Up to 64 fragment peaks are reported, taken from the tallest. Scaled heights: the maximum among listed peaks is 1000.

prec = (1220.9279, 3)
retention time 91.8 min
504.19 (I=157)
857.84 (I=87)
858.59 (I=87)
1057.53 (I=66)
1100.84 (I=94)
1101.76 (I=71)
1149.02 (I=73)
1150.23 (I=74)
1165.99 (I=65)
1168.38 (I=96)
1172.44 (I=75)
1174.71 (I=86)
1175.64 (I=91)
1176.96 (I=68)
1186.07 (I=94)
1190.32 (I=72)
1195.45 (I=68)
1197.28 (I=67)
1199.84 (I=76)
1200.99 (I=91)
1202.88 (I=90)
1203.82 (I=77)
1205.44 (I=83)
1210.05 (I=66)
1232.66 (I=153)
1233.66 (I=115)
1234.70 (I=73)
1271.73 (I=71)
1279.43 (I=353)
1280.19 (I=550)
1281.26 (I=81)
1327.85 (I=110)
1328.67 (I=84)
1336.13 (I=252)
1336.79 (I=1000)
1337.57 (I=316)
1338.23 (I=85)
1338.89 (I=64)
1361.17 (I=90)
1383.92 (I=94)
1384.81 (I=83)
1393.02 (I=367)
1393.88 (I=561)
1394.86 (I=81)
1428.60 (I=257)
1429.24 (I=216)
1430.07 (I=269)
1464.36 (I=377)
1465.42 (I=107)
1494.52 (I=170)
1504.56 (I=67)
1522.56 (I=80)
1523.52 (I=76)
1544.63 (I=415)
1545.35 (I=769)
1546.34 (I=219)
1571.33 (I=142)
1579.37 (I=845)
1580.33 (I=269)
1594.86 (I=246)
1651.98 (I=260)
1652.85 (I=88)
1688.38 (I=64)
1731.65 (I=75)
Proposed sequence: SISADVC[Carbamidomethyl]AAIN[Deamidated]PLFSSVHDEQN[Deamidated]APQLGYGIPIM[Oxidation]K
Chance of being right: 0.40
Alternatives: SISADVC[Carbamidomethyl]AAIN[Deamidated]PLFSSVHDEQ[Deamidated]NAPQLGYGIPIM[Oxidation]K (confidence 0.30); SISADVC[Carbamidomethyl]AAINPLFSSVHDEQN[Deamidated]APQLGYGIPIM[Oxidation]K isolated at M+1 (confidence 0.05); SISADVC[Carbamidomethyl]AAINPLFSSVHDEQ[Deamidated]N[Deamidated]APQLGYGIPIM[Oxidation]K (confidence 0.05)
Neutral mass: 3659.762 Da
Fragment ions (first sequence):
504.19 (I=157) <y4+>
857.84 (I=87) <?>
858.59 (I=87) <b17-H2O++>
1057.53 (I=66) <y19++>
1100.84 (I=94) <y20++>
1101.76 (I=71) <?>
1149.02 (I=73) <?>
1150.23 (I=74) <?>
1165.99 (I=65) <?>
1168.38 (I=96) <?>
1172.44 (I=75) <a12+>
1174.71 (I=86) <y21++>
1175.64 (I=91) <?>
1176.96 (I=68) <?>
1186.07 (I=94) <?>
1190.32 (I=72) <?>
1195.45 (I=68) <?>
1197.28 (I=67) <?>
1199.84 (I=76) <?>
1200.99 (I=91) <?>
1202.88 (I=90) <?>
1203.82 (I=77) <?>
1205.44 (I=83) <?>
1210.05 (I=66) <?>
1232.66 (I=153) <y11+>
1233.66 (I=115) <y11+ M+1>
1234.70 (I=73) <?>
1271.73 (I=71) <?>
1279.43 (I=353) <y23++>
1280.19 (I=550) <?>
1281.26 (I=81) <?>
1327.85 (I=110) <b25++>
1328.67 (I=84) <?>
1336.13 (I=252) <?>
1336.79 (I=1000) <y24++>
1337.57 (I=316) <?>
1338.23 (I=85) <?>
1338.89 (I=64) <?>
1361.17 (I=90) <?>
1383.92 (I=94) <b26++>
1384.81 (I=83) <?>
1393.02 (I=367) <?>
1393.88 (I=561) <y25++>
1394.86 (I=81) <?>
1428.60 (I=257) <?>
1429.24 (I=216) <y26++>
1430.07 (I=269) <?>
1464.36 (I=377) <y27++>
1465.42 (I=107) <?>
1494.52 (I=170) <b28++>
1504.56 (I=67) <?>
1522.56 (I=80) <b29++>
1523.52 (I=76) <?>
1544.63 (I=415) <y28++>
1545.35 (I=769) <?>
1546.34 (I=219) <?>
1571.33 (I=142) <?>
1579.37 (I=845) <b30++>
1580.33 (I=269) <?>
1594.86 (I=246) <?>
1651.98 (I=260) <y30++>
1652.85 (I=88) <?>
1688.38 (I=64) <?>
1731.65 (I=75) <?>

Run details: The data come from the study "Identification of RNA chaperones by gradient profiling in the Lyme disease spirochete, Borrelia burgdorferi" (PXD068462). Taxon: Borreliella burgdorferi. Sample conditions: run type: fraction series; strain: B31-5A4; material: cell lysate; medium: BSK-II medium; extract: glycerol gradient 10-40% fraction; fraction: fraction 7. The protease used was trypsin. Instrument and fragmentation method: LTQ Orbitrap Velos, CID. Fragment masses are of low resolution, good to about 0.5 m/z.